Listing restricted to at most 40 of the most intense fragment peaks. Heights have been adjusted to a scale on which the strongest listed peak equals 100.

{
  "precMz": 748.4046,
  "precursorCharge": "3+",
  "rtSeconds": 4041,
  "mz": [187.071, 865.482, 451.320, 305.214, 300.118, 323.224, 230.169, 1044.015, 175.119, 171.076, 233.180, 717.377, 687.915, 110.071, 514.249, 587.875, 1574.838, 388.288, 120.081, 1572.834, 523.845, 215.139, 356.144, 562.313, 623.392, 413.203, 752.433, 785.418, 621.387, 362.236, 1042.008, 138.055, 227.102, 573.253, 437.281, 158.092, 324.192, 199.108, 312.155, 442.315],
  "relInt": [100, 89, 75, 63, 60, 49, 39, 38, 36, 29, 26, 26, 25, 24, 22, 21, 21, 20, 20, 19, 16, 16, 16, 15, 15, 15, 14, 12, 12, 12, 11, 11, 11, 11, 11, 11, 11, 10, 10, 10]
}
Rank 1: (+42.01)-AGELTPEEEAQYK(+304.21)K(+304.21)
Chance of being right: 99%
Mods: acetylation on the N-terminus, a TMTpro tag on K13 and a TMTpro tag on K14 | Elemental formula: C87[13C]14H161N19[15N]4O33 | Share of listed intensity explained: 45% | Cleavages seen: 11 of 13 | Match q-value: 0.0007 | Precursor neutral mass: 2242.192 Da
Matched peaks: 171.076: b2, 300.118: b3, 305.214: cleaved tag, 356.144: internal PEE, 413.203: b4, 442.315: y2++, 451.320: y1, 514.249: b5, 523.845: y3++, 587.875: y4++, 623.392: y5++, 687.915: y6++, 752.433: y7++, 865.482: y9++

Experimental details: Sample from Homo sapiens. The digestion used trypsin. Fragmentation: HCD; instrument: Orbitrap Exploris 480.